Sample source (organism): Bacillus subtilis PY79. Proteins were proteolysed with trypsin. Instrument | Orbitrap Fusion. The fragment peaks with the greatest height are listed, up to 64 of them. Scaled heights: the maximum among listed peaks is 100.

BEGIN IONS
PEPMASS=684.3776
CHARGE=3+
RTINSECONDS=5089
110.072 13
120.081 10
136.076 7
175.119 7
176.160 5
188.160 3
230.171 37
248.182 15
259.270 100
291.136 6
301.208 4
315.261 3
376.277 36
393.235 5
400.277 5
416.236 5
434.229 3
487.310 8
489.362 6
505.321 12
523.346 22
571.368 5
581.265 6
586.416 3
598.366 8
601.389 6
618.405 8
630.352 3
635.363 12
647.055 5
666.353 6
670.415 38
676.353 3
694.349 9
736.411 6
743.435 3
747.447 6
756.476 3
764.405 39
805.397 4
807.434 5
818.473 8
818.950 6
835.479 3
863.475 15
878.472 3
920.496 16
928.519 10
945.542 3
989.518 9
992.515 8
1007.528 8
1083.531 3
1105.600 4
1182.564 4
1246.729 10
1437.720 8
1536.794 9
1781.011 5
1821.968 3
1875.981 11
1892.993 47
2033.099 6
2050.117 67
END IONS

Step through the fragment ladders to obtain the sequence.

Precursor at m/z 684.3776 and 3+, hence neutral mass 2050.111 Da.

y series read C-terminus first; origin at water plus a proton (19.018):
y1 376.277: +357.259 = K(+229.16)
y2 505.321: +129.044 = E
y3 618.405: +113.084 = L/I
y4 747.447: +129.042 = E
Between the last y ion and the whole peptide (MH+): 1303.67 = residues left unassigned

b series | from N-terminus | start H+ (1.007):
b2 434.229: +433.222 = a gap consistent with G + M(+15.99), after taking off the terminal +229.16
b3 581.265: +147.036 = M(+15.99)
b4 694.349: +113.084 = L/I
b5 807.434: +113.085 = L/I
b6 878.472: +71.038 = A
b7 992.515: +114.043 = N
b8 1105.600: +113.085 = L/I

From b 1105.600, y 747.447 and the neutral mass: 199.08 = a gap consistent with A + Q

What the steps support is {433.222}M(ox)LLANL{199.08}ELEK(tmt); they leave the rest open. I and L are not distinguished.

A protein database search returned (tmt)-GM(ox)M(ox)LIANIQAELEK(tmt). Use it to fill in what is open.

(tmt)-GM(ox) weighs 433.220, for the gap of 433.222.
QA weighs 199.096, for the gap of 199.08.
Calculated mass 2050.121 Da; observed 2050.111 Da.

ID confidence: probable
Identified fragments: {"y1 +K(tmt)": 376.277, "y2 +E": 505.321, "y3 +L": 618.405, "y4 +E": 747.447, "b2 +(tmt)-GM(ox)": 434.229, "b3 +M(ox)": 581.265, "b4 +L": 694.349, "b5 +I": 807.434, "b6 +A": 878.472, "b7 +N": 992.515, "b8 +I": 1105.600, "y2-H2O": 487.310, "b4-CH4SO": 630.352, "b5-CH4SO": 743.435, "b7-CH4SO": 928.519, "a4": 666.353, "intact tag": 230.171}
Likely interfering peptide: (tmt)-YIEEVGSM(ox)NIFFK(tmt) (3+, m/z 684.37): y2 523.346, b3 635.363, y3 670.415, b4 764.405, b5 863.475, b6 920.496, b7 1007.528